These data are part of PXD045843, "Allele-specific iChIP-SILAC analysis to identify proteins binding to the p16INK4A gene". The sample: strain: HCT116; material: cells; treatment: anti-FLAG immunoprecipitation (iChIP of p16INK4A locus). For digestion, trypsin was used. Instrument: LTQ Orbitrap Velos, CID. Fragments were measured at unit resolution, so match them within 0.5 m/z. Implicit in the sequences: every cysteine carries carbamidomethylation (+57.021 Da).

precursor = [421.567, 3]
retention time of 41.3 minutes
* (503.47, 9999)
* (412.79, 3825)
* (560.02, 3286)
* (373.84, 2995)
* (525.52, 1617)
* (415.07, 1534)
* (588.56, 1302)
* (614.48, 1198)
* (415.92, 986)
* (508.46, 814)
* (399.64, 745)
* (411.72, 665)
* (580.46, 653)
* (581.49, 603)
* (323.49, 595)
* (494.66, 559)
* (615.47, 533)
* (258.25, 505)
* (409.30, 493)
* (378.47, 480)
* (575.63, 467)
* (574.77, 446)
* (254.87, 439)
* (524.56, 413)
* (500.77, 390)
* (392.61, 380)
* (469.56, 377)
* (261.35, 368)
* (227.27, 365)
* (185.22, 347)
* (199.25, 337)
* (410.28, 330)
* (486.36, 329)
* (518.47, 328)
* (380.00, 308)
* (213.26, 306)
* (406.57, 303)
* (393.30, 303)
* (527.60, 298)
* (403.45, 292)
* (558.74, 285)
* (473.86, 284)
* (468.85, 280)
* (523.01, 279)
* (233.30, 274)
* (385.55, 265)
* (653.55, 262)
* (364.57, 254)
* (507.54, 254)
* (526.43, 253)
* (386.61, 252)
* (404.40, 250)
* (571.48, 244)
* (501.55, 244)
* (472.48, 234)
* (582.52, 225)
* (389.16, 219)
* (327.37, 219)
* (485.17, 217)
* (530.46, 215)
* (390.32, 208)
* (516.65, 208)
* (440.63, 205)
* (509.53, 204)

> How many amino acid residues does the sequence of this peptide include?
It contains 11 residues.

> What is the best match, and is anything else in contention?
SGICSLHPLLR(+10) - 98%

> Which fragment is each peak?
503.47  y8(2+)
560.02  y9(2+)
373.84  y9(3+)
588.56  y10(2+)
508.46  y4
258.25  b3
185.22  y1
509.53  y4+i